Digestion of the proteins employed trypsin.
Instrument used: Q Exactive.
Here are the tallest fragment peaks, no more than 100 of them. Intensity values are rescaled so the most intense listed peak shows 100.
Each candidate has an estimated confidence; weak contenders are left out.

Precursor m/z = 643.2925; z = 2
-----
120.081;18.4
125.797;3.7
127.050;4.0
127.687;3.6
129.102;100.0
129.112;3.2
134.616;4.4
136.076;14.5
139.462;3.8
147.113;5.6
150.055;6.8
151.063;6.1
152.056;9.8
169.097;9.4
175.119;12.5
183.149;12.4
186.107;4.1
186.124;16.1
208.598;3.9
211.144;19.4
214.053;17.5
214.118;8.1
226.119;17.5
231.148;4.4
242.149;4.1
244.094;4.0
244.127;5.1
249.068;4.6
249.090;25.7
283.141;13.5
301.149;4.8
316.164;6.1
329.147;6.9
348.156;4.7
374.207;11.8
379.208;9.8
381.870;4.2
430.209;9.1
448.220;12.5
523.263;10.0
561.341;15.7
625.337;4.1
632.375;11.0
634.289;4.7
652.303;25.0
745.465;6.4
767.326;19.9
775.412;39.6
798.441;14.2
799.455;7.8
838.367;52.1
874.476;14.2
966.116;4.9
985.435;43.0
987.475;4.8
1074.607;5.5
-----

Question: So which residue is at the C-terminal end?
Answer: Arginine, R.

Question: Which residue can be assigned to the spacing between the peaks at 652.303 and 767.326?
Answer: The two peaks differ by 115.023; this matches aspartate (D), residue mass 115.027.

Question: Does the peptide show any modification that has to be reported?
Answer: No, nothing to report.

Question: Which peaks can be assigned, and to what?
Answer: 175.119 (y1 +R), 523.263 (y4 +NFS), 652.303 (y5 +E), 767.326 (y6 +D), 838.367 (y7 +A), 985.435 (y8 +F), 301.149 (b3 +GDK), 448.220 (b4 +F), 634.289 (b6 +AD), 283.141 (b3-H2O), 430.209 (b4-H2O), 120.081 (F immonium), 129.112 (R immonium)

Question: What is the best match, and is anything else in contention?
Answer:
#1 GDKFADENFSR: 99%

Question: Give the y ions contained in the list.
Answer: y1, y4, y5, y6, y7 and y8.

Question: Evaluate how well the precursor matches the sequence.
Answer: Referenced to the computed m/z of 643.2940, the error is -2.4 ppm.

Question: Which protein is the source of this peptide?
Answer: Peptidyl-prolyl cis-trans isomerase (AFUA_2G03720, Q4WHY9, Aspergillus fumigatus), residues 117 to 127.

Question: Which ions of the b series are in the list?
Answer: b3, b4 and b6.